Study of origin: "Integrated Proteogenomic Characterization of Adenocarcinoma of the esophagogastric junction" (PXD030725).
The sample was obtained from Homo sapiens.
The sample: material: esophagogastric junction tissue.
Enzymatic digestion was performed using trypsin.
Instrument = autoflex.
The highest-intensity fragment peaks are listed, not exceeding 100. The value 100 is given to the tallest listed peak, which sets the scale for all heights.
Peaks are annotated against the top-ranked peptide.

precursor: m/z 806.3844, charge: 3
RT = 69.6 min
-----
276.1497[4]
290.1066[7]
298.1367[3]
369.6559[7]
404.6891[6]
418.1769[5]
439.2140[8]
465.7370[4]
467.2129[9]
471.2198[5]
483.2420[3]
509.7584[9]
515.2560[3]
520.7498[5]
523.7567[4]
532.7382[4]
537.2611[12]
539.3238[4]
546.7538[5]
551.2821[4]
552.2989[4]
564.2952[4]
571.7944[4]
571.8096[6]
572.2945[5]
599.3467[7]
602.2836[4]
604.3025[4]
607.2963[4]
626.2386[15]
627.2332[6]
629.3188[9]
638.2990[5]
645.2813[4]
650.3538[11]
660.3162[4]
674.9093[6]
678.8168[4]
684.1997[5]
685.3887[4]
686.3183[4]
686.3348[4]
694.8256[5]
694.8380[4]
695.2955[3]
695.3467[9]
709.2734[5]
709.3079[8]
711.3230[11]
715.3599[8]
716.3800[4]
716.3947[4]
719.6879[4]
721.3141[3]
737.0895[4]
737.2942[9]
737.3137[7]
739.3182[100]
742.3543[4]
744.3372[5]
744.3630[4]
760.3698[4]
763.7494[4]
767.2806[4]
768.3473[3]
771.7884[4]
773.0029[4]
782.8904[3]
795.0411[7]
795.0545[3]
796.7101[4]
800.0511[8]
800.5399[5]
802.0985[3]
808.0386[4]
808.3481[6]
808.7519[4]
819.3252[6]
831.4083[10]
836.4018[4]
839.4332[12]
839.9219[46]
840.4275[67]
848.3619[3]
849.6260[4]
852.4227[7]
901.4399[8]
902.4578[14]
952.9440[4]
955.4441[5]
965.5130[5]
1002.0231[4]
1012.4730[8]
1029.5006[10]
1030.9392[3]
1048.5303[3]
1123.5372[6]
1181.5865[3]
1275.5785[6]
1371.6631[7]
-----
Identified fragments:
- 439.2140: y3
- 552.2989: y4
- 715.3599: y5
- 901.4399: y6
- 1029.5006: y7
- 515.2560: y7++
- 571.7944: y8++
- 629.3188: y9++
- 1371.6631: y10
- 686.3348: y10++
- 839.9219: y13++
- 626.2386: b5
- 739.3182: b6
- 467.2129: b8++
- 523.7567: b9++
- 1275.5785: b11
- 638.2990: b11++
- 694.8380: b12++
- 1012.4730: y7-NH3
- 782.8904: y12-NH3++
- 831.4083: y13-NH3++
- 721.3141: b6-H2O
- 686.3183: b12-NH3++
- 711.3230: a6
- 471.2198: internal NN(+0.98)LQ
- 650.3538: internal PPLNN(+0.98)L
- 572.2945: y8++ isotope
- 840.4275: y13++ isotope
Peptide candidates: {"MDHQNIPPLNN(+0.98)LQWYIYEK": "50%", "MDHQNIPPLN(+0.98)NLQWYIYEK": "45%"}
Positional isomers that this scan does not fully resolve.
From protein: Gastrokine-2 (GKN2, Q86XP6)
Protein's organism: Homo sapiens
Neutral mass: 2416.131 Da